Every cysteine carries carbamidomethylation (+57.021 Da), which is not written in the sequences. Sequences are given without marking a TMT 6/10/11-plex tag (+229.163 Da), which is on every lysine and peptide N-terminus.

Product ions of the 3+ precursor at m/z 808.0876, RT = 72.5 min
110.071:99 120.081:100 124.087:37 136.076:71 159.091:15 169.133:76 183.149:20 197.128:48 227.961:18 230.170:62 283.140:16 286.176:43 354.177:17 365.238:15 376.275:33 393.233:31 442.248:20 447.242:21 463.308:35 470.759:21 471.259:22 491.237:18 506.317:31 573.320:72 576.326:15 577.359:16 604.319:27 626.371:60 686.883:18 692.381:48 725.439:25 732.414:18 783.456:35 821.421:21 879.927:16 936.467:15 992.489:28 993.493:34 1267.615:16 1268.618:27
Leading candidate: NTQPIMNTNGSYFVYSK
Match probability: 90%
Could also be: n/a
Modified residues: only the fixed ones | Calculated monoisotopic mass: 2421.2404 Da | Precursor error: +0.2 ppm | Matched intensity: 36% | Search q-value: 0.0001 | Neutral mass: 2421.241 Da | Order taken from the database: N1-Q3, P4-I5, M6-F13
Peaks accounted for: imm F (120.081); imm Y (136.076); intact tag (230.170); y1 (376.275); y2 (463.308); b3 (573.320); y3 (626.371); y4 (725.439); b5 (783.456)

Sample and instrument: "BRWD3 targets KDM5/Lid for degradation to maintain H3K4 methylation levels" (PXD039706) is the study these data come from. Sampled organism(s): Drosophila melanogaster. Recorded for this sample: material: embryos; time: 18-24 h after egg laying; extract: anti-HA immunoprecipitation; mixed conditions: BRWD3-HA IP and Oregon-R control IP, 3 replicates each. The protease used was trypsin. Mass spectrometer Orbitrap Fusion, fragmentation HCD.